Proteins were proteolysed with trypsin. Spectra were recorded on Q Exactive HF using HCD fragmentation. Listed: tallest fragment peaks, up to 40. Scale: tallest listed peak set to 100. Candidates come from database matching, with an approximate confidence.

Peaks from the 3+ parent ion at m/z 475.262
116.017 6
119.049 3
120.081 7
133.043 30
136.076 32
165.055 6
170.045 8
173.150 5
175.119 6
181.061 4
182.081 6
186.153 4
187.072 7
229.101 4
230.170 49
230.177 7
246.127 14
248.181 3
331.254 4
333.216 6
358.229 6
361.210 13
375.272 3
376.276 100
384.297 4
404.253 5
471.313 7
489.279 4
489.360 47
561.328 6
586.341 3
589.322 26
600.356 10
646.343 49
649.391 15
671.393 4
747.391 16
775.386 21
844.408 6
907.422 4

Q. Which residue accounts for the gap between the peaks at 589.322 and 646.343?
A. Between the peaks lies a gap of 57.021, matching glycine (G), for which the residue mass is 57.021.

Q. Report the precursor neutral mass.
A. In daltons, 1422.764, from (m/z − 1.00728) × 3.

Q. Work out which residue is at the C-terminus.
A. Lysine, i.e. K.

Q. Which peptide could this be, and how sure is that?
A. {"[+229.1629]-MDLGEC[+57.0215]LK[+229.1629]": "99%"}

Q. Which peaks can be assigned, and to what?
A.
ion	m/z
C(cam) immonium	133.043
int(GE)	187.072
cleaved tag	230.170
a1	333.216
b1	361.210
y1	376.276
y2	489.360
a3	561.328
b3	589.322
b4	646.343
y3	649.391
a5	747.391
b5	775.386

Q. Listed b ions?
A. b1, b3, b4 and b5.

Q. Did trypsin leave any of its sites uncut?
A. Missed sites: 0.

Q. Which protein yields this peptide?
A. Putative RNA-binding protein Luc7-like 2 (LUC7L2, Q9Y383), residues 54 to 61.